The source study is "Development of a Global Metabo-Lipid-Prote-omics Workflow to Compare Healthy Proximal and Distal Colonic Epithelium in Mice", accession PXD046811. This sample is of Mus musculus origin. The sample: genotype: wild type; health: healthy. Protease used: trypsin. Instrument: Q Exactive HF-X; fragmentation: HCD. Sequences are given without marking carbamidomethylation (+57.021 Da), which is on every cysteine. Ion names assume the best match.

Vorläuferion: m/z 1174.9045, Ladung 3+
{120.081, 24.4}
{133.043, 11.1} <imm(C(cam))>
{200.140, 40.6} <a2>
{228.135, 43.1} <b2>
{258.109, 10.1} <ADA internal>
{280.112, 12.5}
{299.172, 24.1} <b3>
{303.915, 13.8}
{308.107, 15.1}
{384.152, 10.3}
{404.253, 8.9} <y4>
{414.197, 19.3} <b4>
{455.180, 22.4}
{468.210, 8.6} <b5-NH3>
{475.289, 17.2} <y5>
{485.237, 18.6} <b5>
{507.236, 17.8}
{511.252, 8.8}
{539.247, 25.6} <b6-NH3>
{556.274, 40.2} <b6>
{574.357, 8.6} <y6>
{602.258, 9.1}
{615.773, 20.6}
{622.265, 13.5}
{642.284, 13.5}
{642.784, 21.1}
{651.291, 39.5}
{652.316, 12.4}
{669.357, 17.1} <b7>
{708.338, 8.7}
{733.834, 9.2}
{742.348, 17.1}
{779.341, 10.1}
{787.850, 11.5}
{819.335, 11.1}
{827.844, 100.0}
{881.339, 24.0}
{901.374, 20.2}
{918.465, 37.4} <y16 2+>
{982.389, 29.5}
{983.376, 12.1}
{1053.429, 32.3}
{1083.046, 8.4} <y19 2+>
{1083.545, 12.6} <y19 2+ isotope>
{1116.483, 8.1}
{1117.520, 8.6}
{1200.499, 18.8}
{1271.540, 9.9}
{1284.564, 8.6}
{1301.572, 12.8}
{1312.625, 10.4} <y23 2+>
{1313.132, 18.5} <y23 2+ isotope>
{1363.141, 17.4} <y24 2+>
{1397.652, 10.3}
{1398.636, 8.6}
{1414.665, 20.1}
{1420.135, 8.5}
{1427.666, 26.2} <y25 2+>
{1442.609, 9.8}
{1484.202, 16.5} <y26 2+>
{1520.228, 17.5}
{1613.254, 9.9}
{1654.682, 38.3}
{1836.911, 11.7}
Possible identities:
- NLADAAIETNTEDSLEPELENYKCEVVAGSLK (confidence 0.90)
PTMs: only the fixed ones
Theoretical neutral mass: 3521.6719 Da
Matched intensity: 37%
Cleavages seen: 13 of 31
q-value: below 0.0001
Protein match: von Willebrand factor A domain-containing protein 8 (Vwa8, Q8CC88)
Position in protein: 700-731
Species: Mus musculus